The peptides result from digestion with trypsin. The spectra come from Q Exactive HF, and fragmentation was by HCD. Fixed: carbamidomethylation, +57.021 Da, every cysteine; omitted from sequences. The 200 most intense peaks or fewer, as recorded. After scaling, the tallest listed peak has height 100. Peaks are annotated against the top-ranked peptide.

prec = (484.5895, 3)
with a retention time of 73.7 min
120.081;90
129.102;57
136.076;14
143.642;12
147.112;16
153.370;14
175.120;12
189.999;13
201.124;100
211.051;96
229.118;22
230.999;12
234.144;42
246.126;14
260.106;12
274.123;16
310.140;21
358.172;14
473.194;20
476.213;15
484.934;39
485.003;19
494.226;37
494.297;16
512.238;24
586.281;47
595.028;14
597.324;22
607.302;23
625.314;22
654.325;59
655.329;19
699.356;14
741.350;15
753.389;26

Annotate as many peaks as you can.
imm(F) 120.081, y1-18 129.102, y1 147.112, y2 234.144, b3 358.172, b4 473.194, y4 494.297, b5 586.281, y5 654.325, y5 13C 655.329, b6 699.356, y6 753.389

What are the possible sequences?
1. DNKDLIVCLFSK [0.99]

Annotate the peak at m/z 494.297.
The m/z 494.297 peak is y4, meaning the last 4 residues (LFSK), charge 1+.